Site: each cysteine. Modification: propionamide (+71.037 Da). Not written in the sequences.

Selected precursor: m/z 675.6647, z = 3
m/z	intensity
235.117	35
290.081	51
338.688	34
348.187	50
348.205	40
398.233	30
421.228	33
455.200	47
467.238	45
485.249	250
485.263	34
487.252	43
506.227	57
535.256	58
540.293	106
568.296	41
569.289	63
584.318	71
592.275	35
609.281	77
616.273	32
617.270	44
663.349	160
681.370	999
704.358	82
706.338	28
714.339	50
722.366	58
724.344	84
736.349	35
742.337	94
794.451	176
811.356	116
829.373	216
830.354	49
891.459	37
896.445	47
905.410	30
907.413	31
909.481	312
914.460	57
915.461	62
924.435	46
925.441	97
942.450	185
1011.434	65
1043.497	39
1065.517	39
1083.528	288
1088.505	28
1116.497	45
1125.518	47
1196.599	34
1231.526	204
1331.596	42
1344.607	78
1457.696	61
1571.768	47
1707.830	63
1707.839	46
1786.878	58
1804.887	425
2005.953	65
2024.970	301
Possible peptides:
1) GYPHLCSICDLPVHSNK, 99%
Mods: only the fixed ones | Calculated monoisotopic mass: 2023.9608 Da | Share of listed intensity explained: 80% | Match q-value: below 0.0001 | Precursor neutral mass: 2023.972 Da | Residues whose order the peaks leave open: G1-Y2, S15-K17
Ions assigned: [(235.117, "int. PH"), (290.081, "int. CD"), (348.187, "y3"), (348.205, "int. PHL"), (455.200, "b4"), (467.238, "y4-H2O"), (485.249, "y4"), (540.293, "a5"), (568.296, "b5"), (584.318, "y5"), (609.281, "int. PHLCS"), (616.273, "b10(2+)"), (663.349, "y6-H2O"), (681.370, "y6"), (714.339, "a6"), (722.366, "int. PHLCSI"), (742.337, "b6"), (794.451, "y7"), (811.356, "b7-H2O"), (829.373, "b7"), (891.459, "y8-H2O"), (909.481, "y8"), (914.460, "a8"), (915.461, "a8 13C"), (924.435, "b8-H2O"), (942.450, "b8"), (1065.517, "y9-H2O"), (1083.528, "y9"), (1088.505, "a9"), (1116.497, "b9"), (1196.599, "y10"), (1231.526, "b10"), (1344.607, "b11"), (1457.696, "y12"), (1707.830, "y14"), (1786.878, "y15-H2O"), (1804.887, "y15"), (2024.970, "parent")]

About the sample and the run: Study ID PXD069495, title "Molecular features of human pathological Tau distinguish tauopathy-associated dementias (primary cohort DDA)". The sample analysed here came from Homo sapiens. Sample conditions: material: cerebral cortex; clinical group: chronic traumatic encephalopathy; extract: sarkosyl-insoluble fraction. The peptides come from proteins digested with trypsin. Measurements were performed with timsTOF Pro as the instrument.